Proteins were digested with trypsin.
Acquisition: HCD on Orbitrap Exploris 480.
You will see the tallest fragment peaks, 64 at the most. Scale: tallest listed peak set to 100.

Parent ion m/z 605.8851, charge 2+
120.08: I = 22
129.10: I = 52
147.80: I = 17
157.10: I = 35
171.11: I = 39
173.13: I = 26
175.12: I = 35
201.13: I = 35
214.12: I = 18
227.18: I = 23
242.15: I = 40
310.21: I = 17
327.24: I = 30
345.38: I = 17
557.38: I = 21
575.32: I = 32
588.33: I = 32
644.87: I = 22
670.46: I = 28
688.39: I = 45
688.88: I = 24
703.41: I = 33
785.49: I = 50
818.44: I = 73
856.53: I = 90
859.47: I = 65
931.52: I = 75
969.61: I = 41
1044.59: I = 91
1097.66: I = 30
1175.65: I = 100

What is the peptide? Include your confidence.
1) IGALADILAVVR, very strong

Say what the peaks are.
b2 171.11
y1 175.12
b3 242.15
y5 557.38
y6 670.46
y7 785.49
y8 856.53
y9 969.61
y11 1097.66
Likely co-fragmented peptide: VGGDISIMLLDKASLER (3+), giving b2 157.10, y5 575.32, y6 703.41, y7 818.44, y10 1175.65